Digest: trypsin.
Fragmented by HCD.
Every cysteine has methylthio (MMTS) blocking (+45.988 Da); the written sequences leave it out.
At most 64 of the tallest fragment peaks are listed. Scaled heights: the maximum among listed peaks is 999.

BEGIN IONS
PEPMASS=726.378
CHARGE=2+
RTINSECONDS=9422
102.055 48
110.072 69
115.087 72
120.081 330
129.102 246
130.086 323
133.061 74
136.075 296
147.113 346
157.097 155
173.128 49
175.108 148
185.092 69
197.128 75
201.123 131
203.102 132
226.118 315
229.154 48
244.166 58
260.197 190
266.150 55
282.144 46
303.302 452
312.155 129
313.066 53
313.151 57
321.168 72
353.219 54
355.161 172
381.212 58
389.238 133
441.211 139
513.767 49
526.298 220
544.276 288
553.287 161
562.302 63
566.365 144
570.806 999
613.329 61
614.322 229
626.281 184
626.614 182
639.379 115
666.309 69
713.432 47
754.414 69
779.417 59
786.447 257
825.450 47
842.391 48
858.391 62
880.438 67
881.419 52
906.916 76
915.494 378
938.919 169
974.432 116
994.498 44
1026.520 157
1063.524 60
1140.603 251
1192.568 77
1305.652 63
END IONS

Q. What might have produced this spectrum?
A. [-17.0265]-QISPQEFLHELK [high]

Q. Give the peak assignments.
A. 102.055 is imm E; 110.072 is imm H; 120.081 is imm F; 129.102 is y(1)-H2O; 130.086 is y(1)-NH3; 147.113 is y(1); 157.097 is internal SP-CO; 173.128 is internal IS-CO; 185.092 is internal SP; 197.128 is a(2); 201.123 is internal IS; 226.118 is internal PQ; 260.197 is y(2); 312.155 is b(3); 313.151 is internal SPQ; 355.161 is internal PQE; 389.238 is y(3); 513.767 is y(8)-NH3²⁺; 526.298 is y(4); 570.806 is y(9)²⁺; 614.322 is y(10)²⁺; 639.379 is y(5); 666.309 is b(6); 786.447 is y(6); 915.494 is y(7); 1026.520 is y(8)-NH3; 1063.524 is b(9); 1140.603 is y(9); 1192.568 is b(10); 1305.652 is b(11)

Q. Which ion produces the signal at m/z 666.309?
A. The signal at m/z 666.309 is annotated b(6): the first 6 residues (QISPQE), charge 1+.

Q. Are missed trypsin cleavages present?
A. The peptide contains none.